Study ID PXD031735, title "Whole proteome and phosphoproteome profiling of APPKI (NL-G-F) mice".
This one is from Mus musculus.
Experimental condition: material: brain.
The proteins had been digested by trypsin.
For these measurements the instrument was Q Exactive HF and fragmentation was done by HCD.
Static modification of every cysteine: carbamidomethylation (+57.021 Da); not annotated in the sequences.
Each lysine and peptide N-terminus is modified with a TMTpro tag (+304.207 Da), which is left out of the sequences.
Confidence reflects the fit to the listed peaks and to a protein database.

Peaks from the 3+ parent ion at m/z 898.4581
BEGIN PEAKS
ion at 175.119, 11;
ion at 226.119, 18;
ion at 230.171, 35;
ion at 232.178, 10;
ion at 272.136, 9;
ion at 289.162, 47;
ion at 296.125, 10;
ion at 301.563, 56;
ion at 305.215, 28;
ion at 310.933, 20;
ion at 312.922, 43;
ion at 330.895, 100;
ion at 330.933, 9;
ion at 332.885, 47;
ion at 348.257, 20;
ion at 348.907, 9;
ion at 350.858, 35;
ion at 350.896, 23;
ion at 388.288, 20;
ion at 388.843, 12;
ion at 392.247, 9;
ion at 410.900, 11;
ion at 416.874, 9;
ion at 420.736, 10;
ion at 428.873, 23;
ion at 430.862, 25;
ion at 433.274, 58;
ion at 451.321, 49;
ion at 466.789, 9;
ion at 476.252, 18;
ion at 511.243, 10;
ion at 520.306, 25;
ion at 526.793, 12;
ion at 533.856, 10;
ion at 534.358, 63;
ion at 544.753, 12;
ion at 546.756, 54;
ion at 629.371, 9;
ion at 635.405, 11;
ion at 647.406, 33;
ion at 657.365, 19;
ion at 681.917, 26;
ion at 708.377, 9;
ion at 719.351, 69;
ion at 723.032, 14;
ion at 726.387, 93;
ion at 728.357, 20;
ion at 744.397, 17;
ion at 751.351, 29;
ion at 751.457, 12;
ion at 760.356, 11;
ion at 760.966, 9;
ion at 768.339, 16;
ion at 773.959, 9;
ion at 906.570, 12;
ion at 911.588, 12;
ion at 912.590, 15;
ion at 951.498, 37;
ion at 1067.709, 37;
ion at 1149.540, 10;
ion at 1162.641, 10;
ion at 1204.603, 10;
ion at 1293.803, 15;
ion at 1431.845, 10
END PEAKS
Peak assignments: y1 +K = 451.32 | y4 +PSK = 1067.71 | y4(2+) = 534.36 | y6 +PE = 1293.80 | y6(2+) = 647.41 | b1 +Q = 433.27 | b2 +S = 520.31 | b3 +H = 657.37 | y7-H3PO4(2+) = 681.92 | y9-H3PO4(2+) = 773.96 | b4-H3PO4 = 726.39 | b6-H3PO4 = 951.50 | b6-H3PO4(2+) = 476.25 | a3 = 629.37 | cleaved tag = 305.22
Likeliest peptide: QSHS[+79.9663]PQPSS[+79.9663]PEPSKK
P(correct): 0.95
PTMs: phosphorylation on S4 and phosphorylation on S9
Formula: C92[13C]21H186N24[15N]6O40P2
Precursor error: +3.0 ppm
Intensity explained: 34%
Bonds covered: 6 of 14
Protein: Junctophilin-1 (Jph1, Q9ET80)
Measured neutral mass: 2692.352 Da